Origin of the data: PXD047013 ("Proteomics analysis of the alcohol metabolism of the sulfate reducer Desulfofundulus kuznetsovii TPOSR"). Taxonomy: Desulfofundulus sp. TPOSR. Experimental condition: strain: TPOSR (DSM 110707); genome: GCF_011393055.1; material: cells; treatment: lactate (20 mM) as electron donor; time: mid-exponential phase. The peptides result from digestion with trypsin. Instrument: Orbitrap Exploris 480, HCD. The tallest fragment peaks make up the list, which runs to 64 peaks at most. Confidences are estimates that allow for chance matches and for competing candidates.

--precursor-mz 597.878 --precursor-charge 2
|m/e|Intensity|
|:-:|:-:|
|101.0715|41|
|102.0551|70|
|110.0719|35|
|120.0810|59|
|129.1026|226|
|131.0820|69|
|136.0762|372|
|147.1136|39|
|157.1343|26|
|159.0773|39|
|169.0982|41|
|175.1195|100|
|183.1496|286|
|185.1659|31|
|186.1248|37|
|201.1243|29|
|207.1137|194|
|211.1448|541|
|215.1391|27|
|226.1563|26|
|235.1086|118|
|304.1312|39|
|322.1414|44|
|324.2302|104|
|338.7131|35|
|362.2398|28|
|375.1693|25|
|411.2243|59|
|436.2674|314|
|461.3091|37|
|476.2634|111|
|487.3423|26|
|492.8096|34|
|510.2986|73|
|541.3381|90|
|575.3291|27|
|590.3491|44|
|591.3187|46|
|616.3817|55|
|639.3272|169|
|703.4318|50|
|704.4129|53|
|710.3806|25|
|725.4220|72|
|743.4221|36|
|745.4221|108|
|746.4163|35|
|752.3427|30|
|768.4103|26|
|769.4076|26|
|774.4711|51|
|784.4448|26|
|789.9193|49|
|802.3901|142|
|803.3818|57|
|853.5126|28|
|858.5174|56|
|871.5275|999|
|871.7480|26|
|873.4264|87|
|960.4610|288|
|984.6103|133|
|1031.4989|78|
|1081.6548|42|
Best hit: LPIPAIEVSKK (confidence 0.99)
Modifications: none; Calculated monoisotopic mass: 1193.7384 Da; Intensity explained: 51%; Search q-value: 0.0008; Protein: Ketoisovalerate oxidoreductase (GFC01_08270, A0A6N7IQB5); Residues: 114-124; Observed mass: 1193.741 Da
Peaks accounted for: 147.1136 (y1) | 362.2398 (y3) | 461.3091 (y4) | 590.3491 (y5) | 703.4318 (y6) | 774.4711 (y7) | 871.5275 (y8) | 436.2674 (y8++) | 984.6103 (y9) | 492.8096 (y9++) | 1081.6548 (y10) | 541.3381 (y10++) | 211.1448 (b2) | 324.2302 (b3) | 129.1026 (y1-H2O) | 853.5126 (y8-H2O) | 183.1496 (a2) | 169.0982 (internal PA) | 411.2243 (internal PAIE) | 102.0551 (imm. E)